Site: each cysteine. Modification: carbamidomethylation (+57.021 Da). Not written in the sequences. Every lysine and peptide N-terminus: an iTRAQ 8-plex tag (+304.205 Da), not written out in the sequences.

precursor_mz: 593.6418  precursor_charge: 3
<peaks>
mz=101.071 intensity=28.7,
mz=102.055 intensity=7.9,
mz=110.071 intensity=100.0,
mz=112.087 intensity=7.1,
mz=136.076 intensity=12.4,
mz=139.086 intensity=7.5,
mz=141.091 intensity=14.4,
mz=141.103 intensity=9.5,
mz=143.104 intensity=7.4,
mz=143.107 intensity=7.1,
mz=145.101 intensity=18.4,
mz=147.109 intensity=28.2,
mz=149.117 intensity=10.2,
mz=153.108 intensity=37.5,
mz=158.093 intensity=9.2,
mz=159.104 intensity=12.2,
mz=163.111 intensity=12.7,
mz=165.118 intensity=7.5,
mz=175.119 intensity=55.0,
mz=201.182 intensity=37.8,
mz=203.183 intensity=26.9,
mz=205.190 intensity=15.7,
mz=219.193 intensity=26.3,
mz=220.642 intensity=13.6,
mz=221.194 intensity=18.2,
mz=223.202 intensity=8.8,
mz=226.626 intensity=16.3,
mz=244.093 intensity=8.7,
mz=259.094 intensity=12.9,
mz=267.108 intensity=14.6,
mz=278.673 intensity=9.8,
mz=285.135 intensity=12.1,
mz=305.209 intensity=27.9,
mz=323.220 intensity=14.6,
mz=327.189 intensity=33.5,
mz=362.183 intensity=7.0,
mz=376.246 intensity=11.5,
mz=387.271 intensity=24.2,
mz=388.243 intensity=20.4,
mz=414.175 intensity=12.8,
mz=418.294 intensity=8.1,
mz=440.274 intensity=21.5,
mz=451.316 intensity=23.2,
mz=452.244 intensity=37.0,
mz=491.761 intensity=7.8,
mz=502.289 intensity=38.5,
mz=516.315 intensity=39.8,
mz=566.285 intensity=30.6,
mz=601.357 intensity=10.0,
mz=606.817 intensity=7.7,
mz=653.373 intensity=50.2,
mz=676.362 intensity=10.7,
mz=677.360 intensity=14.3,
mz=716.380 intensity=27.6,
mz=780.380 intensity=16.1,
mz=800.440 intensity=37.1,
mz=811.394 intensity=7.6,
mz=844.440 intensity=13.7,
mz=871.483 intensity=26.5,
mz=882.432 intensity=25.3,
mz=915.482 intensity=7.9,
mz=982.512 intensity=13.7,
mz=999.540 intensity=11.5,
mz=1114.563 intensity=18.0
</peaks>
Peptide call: M(+15.99)NVDQAFHELVR [0.99]
Molecular formula: C70[13C]7H123N22[15N]O23S | Theoretical neutral mass: 1777.9088 Da | Precursor mass error: -2.9 ppm | Cleavages seen: 10 of 11 | Measured neutral mass: 1777.904 Da
Annotation: 101.071 is Q immonium | 102.055 is E immonium | 110.071 is H immonium | 112.087 is R-NH3 immonium | 158.093 is y1-NH3 | 175.119 is y1 | 244.093 is internal DQ | 267.108 is internal HE | 285.135 is internal FH | 327.189 is y5^2 | 387.271 is y3 | 414.175 is internal FHE | 452.244 is b1 | 491.761 is y8-NH3^2 | 502.289 is b2-CH4SO | 516.315 is y4 | 566.285 is b2 | 601.357 is b3-CH4SO | 653.373 is y5 | 780.380 is b4 | 800.440 is y6 | 844.440 is b5-CH4SO | 871.483 is y7 | 915.482 is b6-CH4SO | 982.512 is y8-NH3 | 999.540 is y8 | 1114.563 is y9

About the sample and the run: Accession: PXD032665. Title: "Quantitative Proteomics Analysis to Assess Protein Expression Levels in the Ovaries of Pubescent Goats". The sample comes from Capra hircus. Sample conditions: strain: Anhui white goat; material: ovary; itraq mix: prepubertal and pubertal ovaries. Proteins were cut into peptides with trypsin. For these measurements the instrument was Q Exactive HF.